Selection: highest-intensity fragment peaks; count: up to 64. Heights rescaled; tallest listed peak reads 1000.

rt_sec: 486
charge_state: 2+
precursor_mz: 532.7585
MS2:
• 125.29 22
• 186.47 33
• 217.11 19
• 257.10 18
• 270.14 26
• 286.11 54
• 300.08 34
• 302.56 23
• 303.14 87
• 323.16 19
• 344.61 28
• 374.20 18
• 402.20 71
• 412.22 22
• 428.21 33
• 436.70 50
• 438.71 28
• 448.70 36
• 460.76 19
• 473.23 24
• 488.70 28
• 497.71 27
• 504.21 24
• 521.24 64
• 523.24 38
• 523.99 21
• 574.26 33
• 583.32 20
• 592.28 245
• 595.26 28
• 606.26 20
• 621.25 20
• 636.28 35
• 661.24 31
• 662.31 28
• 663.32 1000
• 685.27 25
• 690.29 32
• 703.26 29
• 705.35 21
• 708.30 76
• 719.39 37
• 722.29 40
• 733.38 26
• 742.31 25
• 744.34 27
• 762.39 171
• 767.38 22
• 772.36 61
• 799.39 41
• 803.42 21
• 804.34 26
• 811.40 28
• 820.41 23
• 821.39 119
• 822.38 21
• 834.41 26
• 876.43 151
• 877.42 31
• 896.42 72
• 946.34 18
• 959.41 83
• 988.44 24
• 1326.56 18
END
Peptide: STNVAASQMR
Assignment confidence: secure
Monoisotopic mass: 1063.5080 Da
Precursor mass error: -5.3 ppm
Explained intensity: 53%
Backbone bonds with an ion: 5 of 9
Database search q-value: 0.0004
Protein match: UTP--glucose-1-phosphate uridylyltransferase (PDIGIT_LOCUS7501, A0A9W4UDY4)
Organism: Periconia digitata
Specificity: one end was not made by the enzyme
Order not fixed by the main ion series: S1-T2, S7-R10
Interpreted peaks: b3+ 303.14, y6-H2O++ 323.16, a4+ 374.20, b4+ 402.20, y8++ 438.71, b5+ 473.23, y4-NH3+ 504.21, y4+ 521.24, y5-H2O+ 574.26, y5+ 592.28, y6+ 663.32, y7+ 762.39, y8+ 876.43

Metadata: The sample analysed here came from Periconia digitata. Sample details: strain: Y3 (CNCM I-4278); material: mycelium. Proteins were proteolysed with trypsin. Tandem mass spectra were obtained on timsTOF Pro.